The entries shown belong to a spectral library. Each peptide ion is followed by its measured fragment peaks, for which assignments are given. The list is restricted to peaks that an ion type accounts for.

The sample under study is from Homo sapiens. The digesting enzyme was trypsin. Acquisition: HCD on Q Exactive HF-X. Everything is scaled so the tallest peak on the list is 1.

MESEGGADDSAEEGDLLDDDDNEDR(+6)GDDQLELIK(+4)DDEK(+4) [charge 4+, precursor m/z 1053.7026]
<pre>
233.0957	0.46 a2
261.0905	0.64 b2
262.1700	0.26 y2-H2O
280.1806	0.30 y2
348.1223	0.22 b3
395.2077	0.13 y3
459.1531	0.13 b4-H2O
477.1645	0.15 b4
510.2366	0.17 y4
642.3557	0.27 y5
755.4389	0.18 y6
844.4586	0.14 y14++
868.5305	0.15 y7
997.5725	0.16 y8
1023.5124	0.20 y17++
1050.3687	0.14 b11
1081.0284	0.20 y18++
1138.5458	0.25 y19++
1179.4150	0.14 b12
1196.0524	0.43 y20++
1238.7064	0.16 y10
1244.5593	0.19 y21-H2O++
1253.5662	1.00 y21++
1301.5974	0.16 y22-NH3++
1310.1072	0.78 y22++
1366.6576	0.31 y23++
1444.1594	0.16 y25-NH3++
1452.6737	0.52 y25++
1480.5020	0.31 b15
1508.1860	0.17 y26-H2O++
1517.1938	0.26 y26++
1581.7091	0.19 y27++
</pre>
Estimated confidence: 99%